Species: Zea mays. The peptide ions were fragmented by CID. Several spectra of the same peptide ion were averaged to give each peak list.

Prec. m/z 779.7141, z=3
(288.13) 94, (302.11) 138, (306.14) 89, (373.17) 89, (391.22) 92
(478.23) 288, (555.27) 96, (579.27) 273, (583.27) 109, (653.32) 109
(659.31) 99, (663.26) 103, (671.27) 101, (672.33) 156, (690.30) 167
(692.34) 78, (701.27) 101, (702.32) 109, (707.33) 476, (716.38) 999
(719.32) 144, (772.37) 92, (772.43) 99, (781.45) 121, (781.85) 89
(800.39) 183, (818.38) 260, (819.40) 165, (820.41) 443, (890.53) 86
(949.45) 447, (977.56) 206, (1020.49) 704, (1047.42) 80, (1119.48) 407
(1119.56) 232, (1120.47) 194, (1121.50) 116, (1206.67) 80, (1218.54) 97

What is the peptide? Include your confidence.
{"AFSINDAVGEDVVAELQTAMEK": "99%"}

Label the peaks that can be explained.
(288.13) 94 b3-H2O, (302.11) 138 unassigned, (306.14) 89 b3, (373.17) 89 unassigned, (391.22) 92 unassigned
(478.23) 288 y4, (555.27) 96 unassigned, (579.27) 273 y5, (583.27) 109 unassigned, (653.32) 109 unassigned
(659.31) 99 unassigned, (663.26) 103 unassigned, (671.27) 101 unassigned, (672.33) 156 unassigned, (690.30) 167 y6-NH3
(692.34) 78 unassigned, (701.27) 101 unassigned, (702.32) 109 unassigned, (707.33) 476 y6, (716.38) 999 unassigned
(719.32) 144 b7, (772.37) 92 unassigned, (772.43) 99 unassigned, (781.45) 121 unassigned, (781.85) 89 unassigned
(800.39) 183 b8-H2O, (818.38) 260 b8, (819.40) 165 b8 13C, (820.41) 443 y7, (890.53) 86 unassigned
(949.45) 447 y8, (977.56) 206 unassigned, (1020.49) 704 y9, (1047.42) 80 unassigned, (1119.48) 407 b11
(1119.56) 232 y10, (1120.47) 194 b11 13C, (1121.50) 116 unassigned, (1206.67) 80 unassigned, (1218.54) 97 b12

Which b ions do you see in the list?
b3, b7, b8, b11 and b12.

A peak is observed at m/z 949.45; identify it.
The peak at m/z 949.45 comes from y8, that is, the last 8 residues (ELQTAMEK), charge 1+.

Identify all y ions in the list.
y4, y5, y6, y7, y8, y9 and y10.